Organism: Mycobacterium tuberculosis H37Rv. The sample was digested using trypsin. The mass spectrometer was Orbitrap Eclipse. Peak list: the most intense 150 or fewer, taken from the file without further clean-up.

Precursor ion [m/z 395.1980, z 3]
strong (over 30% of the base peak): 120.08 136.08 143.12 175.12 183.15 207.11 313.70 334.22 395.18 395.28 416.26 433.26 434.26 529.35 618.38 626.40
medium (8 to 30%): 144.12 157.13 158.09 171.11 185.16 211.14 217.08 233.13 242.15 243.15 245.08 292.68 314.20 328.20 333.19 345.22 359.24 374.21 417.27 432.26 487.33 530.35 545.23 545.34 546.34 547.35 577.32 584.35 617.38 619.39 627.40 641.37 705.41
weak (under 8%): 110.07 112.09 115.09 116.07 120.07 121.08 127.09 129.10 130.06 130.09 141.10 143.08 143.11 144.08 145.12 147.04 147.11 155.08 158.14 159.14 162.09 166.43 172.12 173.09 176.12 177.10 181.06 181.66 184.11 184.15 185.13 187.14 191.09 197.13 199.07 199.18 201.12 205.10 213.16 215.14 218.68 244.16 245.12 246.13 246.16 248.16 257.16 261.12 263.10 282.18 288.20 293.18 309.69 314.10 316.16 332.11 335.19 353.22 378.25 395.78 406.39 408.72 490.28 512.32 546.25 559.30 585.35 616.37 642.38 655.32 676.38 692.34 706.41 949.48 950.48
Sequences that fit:
- SFDESMALRK (0.90)
Formula: C50H82N14O17S | Calculated monoisotopic mass: 1182.5703 Da | Intensity explained: 17% | Cleavages seen: 5 of 9 | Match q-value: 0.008 | From protein: Ferredoxin reductase (Rv0688, P95034) | Position in protein: 140-149 | Species: Mycobacterium tuberculosis | Measured neutral mass: 1182.572 Da
Fragment annotation:
m/z 112.09: imm R-NH3
m/z 120.08: imm F
m/z 121.08: imm F iso1
m/z 129.10: y1-H2O
m/z 130.09: y1-NH3
m/z 147.11: y1
m/z 207.11: a2
m/z 309.69: y5²⁺
m/z 408.72: y7-H2O²⁺
m/z 487.33: y4
m/z 618.38: y5
m/z 619.39: y5 iso1
m/z 705.41: y6
m/z 706.41: y6 iso1
m/z 949.48: y8
m/z 950.48: y8 iso1
Likely co-fragmented peptide: GLAIVASR (2+, m/z 393.75): b2 171.11, y1 175.12, b3 242.15, y3 333.19, y4 432.26, y5 545.34